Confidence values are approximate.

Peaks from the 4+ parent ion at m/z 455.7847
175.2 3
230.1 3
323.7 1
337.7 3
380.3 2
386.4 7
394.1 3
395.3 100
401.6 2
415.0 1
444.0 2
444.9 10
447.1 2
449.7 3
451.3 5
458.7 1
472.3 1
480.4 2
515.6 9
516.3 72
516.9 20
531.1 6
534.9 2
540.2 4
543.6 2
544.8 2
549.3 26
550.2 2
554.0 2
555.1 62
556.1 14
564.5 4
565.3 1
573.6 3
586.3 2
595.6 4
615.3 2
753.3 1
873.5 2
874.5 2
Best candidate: (tmt)-SK(tmt)IEDGTVK(tmt)R (confidence 99%)
Molecular formula: C71[13C]12H145N18[15N]3O23 | Calculated mass: 1819.1136 Da | Mass error: -2.1 ppm | Matched intensity: 57% | Observed mass: 1819.110 Da | Order not shown by the fragments: S1-K2, I3-D5, V8-K9
Assigned peaks:
y5^2+: 395.3
b5^2+: 516.3
b9^3+: 549.3
y5-H2O^2+: 386.4
precursor-H2O^4+: 451.3
b7^2+: 595.6
b2^2+: 337.7
y1: 175.2
b6^2+: 544.8
b7-H2O^2+: 586.3

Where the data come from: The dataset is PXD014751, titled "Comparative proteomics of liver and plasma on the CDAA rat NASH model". Derived from Rattus norvegicus. Digest: trypsin. Fragment spectra were generated by CID and measured on Orbitrap Fusion Lumos. Expect fragment mass errors of up to 0.5 m/z.